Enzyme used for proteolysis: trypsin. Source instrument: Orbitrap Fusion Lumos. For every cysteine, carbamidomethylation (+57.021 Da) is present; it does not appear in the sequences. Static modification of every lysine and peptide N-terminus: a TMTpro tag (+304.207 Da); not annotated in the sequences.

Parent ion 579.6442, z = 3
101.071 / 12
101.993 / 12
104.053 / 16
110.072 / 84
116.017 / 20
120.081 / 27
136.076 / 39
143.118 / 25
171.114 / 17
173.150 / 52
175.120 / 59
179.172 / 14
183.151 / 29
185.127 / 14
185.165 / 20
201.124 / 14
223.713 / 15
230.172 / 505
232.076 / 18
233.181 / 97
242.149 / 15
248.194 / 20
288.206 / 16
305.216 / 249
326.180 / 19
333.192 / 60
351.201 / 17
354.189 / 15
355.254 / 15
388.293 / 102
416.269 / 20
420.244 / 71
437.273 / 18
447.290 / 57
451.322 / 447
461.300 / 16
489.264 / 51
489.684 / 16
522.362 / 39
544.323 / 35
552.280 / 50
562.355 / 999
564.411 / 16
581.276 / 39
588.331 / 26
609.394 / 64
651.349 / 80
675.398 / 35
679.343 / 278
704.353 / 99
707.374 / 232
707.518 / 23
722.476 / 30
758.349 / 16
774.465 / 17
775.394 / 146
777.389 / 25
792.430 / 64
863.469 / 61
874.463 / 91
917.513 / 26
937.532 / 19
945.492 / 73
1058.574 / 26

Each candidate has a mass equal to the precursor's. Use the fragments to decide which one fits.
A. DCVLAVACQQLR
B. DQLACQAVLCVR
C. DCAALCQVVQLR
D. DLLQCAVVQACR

Choice A, DCVLAVACQQLR.

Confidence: 99%
What each peak is: immonium Q = 101.071, y1 = 175.120, internal AVA = 242.149, y2 = 288.206, intact tag = 305.216, y3 = 416.269, b1 = 420.244, y4 = 544.323, a2 = 552.280, a3 = 651.349, b3 = 679.343, y5 = 704.353, y6 = 775.394, b4 = 792.430, b5 = 863.469, y7 = 874.463, y8 = 945.492, y9 = 1058.574
Probably mixed in: AAMEPIVISAK [z=3] - b2 = 447.290, y1 = 451.322, y2 = 522.362, y3 = 609.394, b4 = 707.374, y4 = 722.476, b6 = 917.513